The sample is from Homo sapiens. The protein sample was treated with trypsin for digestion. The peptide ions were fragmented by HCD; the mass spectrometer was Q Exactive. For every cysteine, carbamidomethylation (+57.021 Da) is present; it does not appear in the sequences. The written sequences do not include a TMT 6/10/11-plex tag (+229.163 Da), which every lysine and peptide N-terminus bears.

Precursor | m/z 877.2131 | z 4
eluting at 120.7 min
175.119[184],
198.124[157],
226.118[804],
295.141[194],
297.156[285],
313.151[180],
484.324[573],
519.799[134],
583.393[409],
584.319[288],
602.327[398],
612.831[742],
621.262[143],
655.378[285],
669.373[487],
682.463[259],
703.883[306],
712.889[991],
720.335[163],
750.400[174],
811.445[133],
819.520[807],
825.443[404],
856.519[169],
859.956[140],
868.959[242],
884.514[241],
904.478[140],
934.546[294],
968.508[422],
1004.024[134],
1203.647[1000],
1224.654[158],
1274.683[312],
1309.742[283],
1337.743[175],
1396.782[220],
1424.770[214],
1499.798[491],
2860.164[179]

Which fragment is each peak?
[(175.119, "y1"), (198.124, "int(PQ-CO)"), (226.118, "int(PQ)"), (295.141, "int(SPQ-H2O)"), (297.156, "int(QAP)"), (313.151, "int(SPQ)"), (484.324, "y4"), (519.799, "b9++"), (583.393, "y5"), (584.319, "b10++"), (602.327, "y11++"), (612.831, "b11++"), (621.262, "int(PGDN[Deamidated]HV)"), (669.373, "b12++"), (682.463, "y6"), (703.883, "b13-H2O++"), (712.889, "b13++"), (750.400, "y14++"), (819.520, "y7"), (825.443, "b15++"), (856.519, "a7"), (859.956, "b16-H2O++"), (868.959, "b16++"), (884.514, "b7"), (904.478, "b17++"), (934.546, "y8"), (968.508, "b18++"), (1004.024, "b19++"), (1203.647, "y11"), (1224.654, "b11"), (1274.683, "y12"), (1309.742, "a12"), (1337.743, "b12"), (1396.782, "a13"), (1424.770, "b13"), (1499.798, "y14")]

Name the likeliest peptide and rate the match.
#1 RVASGPSPGEGISPQSAQAPQAPGDN[Deamidated]HVVPVLR: very strong

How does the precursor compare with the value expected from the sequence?
The error is -1.2 ppm relative to the theoretical m/z of 877.2142.